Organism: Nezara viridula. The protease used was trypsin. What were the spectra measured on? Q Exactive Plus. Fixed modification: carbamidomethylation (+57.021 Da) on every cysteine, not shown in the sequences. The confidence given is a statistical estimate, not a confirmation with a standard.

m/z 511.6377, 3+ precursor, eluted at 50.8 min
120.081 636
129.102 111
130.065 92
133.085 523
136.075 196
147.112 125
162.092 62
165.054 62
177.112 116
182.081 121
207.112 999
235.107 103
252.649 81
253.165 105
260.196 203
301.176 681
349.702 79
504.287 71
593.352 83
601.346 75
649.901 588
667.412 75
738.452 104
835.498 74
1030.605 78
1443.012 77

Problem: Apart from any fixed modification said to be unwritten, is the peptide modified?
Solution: No, there is none to report.

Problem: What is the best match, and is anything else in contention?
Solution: SFIRPPPAFFILK
P(correct): 99%

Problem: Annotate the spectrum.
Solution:
120.081: F immonium
129.102: y1-H2O
147.112: y1
207.112: a2
235.107: b2
252.649: b4++
260.196: y2
301.176: b5++
349.702: b6++
504.287: b4
593.352: y10++
601.346: b5
649.901: y11++
667.412: y5
738.452: y6
835.498: y7

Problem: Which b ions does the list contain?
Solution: b2, b4, b5 and b6.

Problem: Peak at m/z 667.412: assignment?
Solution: The signal at m/z 667.412 corresponds to y5, namely the last 5 residues (FFILK), charge 1+.

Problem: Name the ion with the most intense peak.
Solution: The peak at m/z 207.112 comes from a2, that is, the first 2 residues (SF), charge 1+, minus CO.